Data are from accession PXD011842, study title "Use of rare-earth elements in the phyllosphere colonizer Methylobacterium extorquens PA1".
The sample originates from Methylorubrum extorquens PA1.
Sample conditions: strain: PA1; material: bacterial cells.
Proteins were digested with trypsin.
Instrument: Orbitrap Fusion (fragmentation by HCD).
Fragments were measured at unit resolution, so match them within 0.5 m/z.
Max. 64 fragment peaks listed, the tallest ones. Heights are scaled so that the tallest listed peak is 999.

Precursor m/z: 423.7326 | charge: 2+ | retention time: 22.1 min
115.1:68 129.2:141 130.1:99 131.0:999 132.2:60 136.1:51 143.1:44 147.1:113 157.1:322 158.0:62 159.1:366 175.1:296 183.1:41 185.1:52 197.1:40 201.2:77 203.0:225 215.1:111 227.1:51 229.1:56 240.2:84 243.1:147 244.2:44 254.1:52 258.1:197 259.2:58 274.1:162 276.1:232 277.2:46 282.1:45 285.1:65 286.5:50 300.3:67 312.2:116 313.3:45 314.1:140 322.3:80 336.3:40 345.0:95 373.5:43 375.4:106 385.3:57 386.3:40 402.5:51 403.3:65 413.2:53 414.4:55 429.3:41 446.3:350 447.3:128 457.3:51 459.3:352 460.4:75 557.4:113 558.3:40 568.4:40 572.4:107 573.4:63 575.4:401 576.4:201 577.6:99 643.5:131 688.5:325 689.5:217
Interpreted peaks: y1 +K 147.1, y2 +E 276.1, y3 +V 375.4, y4 +A 446.3, y5 +E 575.4, y6 +I 688.5, y6^2+ 345.0, b2 +SA 159.1, y1-18 129.2, y4-17 429.3, y5-18 557.4, b3-18 254.1, a2 131.0, y4 13C 447.3, y5 13C 576.4
Candidate peptides:
1) SAIEAVEK (99%)
Mods: none; Error: +1.4 ppm; Bonds covered: 6 of 7; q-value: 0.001; Protein: Large ribosomal subunit protein uL15 (rplO, A9W4S1); Residues: 136-143; Species: Methylorubrum extorquens; Observed mass: 845.451 Da; Order not fixed by the main ion series: S1-A2